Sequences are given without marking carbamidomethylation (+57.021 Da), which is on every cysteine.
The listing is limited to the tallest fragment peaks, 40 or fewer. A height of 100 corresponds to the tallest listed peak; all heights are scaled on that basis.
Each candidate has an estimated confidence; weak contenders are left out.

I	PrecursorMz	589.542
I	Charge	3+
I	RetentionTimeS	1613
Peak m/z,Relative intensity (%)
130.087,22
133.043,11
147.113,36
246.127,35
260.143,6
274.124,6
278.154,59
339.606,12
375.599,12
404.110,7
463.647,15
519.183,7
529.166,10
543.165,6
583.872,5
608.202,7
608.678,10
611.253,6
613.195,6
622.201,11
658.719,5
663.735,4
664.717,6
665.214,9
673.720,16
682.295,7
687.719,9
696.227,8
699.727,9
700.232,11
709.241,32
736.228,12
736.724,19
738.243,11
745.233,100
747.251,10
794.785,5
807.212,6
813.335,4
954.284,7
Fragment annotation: {"y1+": 147.113, "y2+": 278.154, "y5+": 611.253, "y6+": 682.295, "y7+": 813.335, "y12++": 747.251, "b2+": 274.124, "b6+": 807.212, "b7+": 954.284, "y1-NH3+": 130.087, "y2-H2O+": 260.143, "y11-NH3++": 658.719, "y12-H2O++": 738.243, "y13-H2O++": 794.785, "a1+": 133.043, "a2+": 246.127, "parent-NH3+++": 583.872}
Proposed sequence: CLCYDGFMASMDMK, carrying a calcium ion in place of two protons (+37.947 Da) at an undetermined site
Probability: 90%
Organism: Homo sapiens

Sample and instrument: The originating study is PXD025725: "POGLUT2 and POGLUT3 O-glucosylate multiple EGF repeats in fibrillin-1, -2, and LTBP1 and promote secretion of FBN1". Sample origin: Homo sapiens. Sample conditions: strain: HEK293T; material: recombinant protein purified from conditioned medium; genotype: wild type; protein: FBN2 N-terminal fragment. The sample was digested using trypsin. The spectra come from Q Exactive, and fragmentation was by HCD.